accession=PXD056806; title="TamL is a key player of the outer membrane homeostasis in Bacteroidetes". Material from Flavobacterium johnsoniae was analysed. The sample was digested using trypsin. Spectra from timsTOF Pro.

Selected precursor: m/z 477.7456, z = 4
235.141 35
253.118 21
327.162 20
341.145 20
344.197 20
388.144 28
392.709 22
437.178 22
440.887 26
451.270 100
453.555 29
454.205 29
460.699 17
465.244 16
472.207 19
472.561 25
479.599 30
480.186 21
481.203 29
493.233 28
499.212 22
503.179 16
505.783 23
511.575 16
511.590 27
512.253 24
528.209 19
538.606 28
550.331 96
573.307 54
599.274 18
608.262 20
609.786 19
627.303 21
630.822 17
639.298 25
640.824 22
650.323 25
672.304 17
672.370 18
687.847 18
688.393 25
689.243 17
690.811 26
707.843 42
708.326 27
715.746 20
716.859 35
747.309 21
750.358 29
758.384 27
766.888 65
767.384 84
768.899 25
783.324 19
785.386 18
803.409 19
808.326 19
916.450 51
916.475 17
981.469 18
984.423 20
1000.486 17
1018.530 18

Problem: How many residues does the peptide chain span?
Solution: It has 16 residues.

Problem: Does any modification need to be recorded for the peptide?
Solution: Modifications to report: none.

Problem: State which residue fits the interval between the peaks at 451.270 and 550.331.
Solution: Gap: 99.061 | Match: valine (V) | Residue mass: 99.068

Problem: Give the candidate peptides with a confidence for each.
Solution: IYVTGNDKTNDHVIYR
Confidence: very strong, 99%

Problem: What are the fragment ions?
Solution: 451.270 y3, 550.331 y4, 344.197 y5^2, 916.475 y7, 573.307 y9^2, 630.822 y10^2, 687.847 y11^2, 766.888 y13^2, 511.590 y13^3, 453.555 b12^3, 785.386 y6-NH3, 392.709 y6-H2O^2, 1000.486 y8-NH3, 707.843 y12-NH3^2, 767.384 y13^2+i